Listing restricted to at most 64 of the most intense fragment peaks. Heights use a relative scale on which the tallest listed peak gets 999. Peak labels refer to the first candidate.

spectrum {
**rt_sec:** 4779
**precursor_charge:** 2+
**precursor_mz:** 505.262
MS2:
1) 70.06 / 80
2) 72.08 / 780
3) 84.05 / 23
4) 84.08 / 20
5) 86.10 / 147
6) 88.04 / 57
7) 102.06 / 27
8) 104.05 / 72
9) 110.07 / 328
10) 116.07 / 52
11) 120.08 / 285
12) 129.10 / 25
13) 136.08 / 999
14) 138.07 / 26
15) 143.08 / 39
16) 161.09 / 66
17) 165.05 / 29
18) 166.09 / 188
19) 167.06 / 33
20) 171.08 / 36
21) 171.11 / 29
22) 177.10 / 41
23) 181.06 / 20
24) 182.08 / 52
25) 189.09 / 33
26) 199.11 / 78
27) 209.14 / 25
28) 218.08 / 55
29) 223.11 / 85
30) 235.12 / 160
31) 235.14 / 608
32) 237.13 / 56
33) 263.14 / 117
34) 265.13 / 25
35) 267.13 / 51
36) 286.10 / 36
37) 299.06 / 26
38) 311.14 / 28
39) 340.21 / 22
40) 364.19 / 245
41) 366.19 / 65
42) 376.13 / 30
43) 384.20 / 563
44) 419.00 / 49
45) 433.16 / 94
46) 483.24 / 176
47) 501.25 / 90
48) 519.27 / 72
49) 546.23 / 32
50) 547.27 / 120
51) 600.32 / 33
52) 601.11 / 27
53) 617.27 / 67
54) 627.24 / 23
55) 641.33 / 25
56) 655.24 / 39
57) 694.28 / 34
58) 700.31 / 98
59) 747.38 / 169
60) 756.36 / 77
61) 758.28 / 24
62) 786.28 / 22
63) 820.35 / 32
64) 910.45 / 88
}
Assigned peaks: 166.09 [y1], 267.13 [y2], 364.19 [y3], 501.25 [y4], 600.32 [y5], 747.38 [y6], 910.45 [y7], 263.14 [b2], 483.24 [y4-H2O], 235.14 [a2], 171.11 [int PT-CO], 199.11 [int PT], 209.14 [int VH-CO], 235.12 [int HP], 237.13 [int VH], 311.14 [int YF], 384.20 [int FVH], 547.27 [int YFVH], 70.06 [Imm-P], 72.08 [Imm-V], 110.07 [Imm-H], 120.08 [Imm-F], 136.08 [Imm-Y]
Top hit: VYFVHPTF
Conf.: high, 99%
Molecular formula: C52H68N10O11
Explained intensity: 74%
Backbone bonds with an ion: 7 of 7
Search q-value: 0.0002
Neutral mass: 1008.509 Da

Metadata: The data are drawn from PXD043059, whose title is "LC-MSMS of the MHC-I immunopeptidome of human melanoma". The sample under study is from Homo sapiens. Sample details: extract: MHC class I immunoprecipitated peptides. Digestion enzyme: none used. For these measurements the instrument was orbitrap.